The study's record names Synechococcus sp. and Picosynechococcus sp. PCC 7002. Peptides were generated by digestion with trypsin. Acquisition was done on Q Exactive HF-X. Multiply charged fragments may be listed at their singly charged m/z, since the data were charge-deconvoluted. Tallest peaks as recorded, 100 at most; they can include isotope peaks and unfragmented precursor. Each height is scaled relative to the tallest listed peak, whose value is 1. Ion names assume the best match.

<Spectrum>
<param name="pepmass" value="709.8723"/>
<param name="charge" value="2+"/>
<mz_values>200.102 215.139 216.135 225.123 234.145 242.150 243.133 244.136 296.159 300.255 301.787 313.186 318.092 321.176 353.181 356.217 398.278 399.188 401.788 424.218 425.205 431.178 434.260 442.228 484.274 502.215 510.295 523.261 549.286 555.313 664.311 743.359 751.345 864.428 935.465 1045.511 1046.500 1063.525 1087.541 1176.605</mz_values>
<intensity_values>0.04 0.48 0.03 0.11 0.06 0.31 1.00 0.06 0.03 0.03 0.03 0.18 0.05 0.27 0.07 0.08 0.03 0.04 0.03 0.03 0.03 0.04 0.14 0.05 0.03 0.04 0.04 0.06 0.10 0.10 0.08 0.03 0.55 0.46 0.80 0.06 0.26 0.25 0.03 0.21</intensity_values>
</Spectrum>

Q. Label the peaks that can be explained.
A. 234.145 [y2 +SK] | 321.176 [y3 +S] | 434.260 [y4 +I] | 549.286 [y5 +D] | 664.311 [y6 +D] | 751.345 [y7 +S] | 864.428 [y8 +I] | 935.465 [y9 +A] | 1063.525 [y10 +Q] | 1176.605 [y11 +I] | 243.133 [b2 +LE] | 356.217 [b3 +I] | 484.274 [b4 +Q] | 555.313 [b5 +A] | 216.135 [y2-H2O] | 1045.511 [y10-H2O] | 1046.500 [y10-NH3] | 523.261 [y10-H2O++] | 225.123 [b2-H2O] | 215.139 [a2] | 200.102 [QA internal] | 242.150 [IQ internal] | 313.186 [IQA internal] | 318.092 [SDD internal] | 431.178 [ISDD internal] | 442.228 [EIQA internal] | 244.136 [b2 M+1]

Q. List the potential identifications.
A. LEIQAISDDISSK [99%]

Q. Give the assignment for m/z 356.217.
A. Identity of m/z 356.217: b3 - the first 3 residues (LEI), charge 1+.

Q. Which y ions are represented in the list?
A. y2, y3, y4, y5, y6, y7, y8, y9, y10 and y11.

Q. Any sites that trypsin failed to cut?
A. Zero.

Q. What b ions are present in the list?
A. b2, b3, b4 and b5.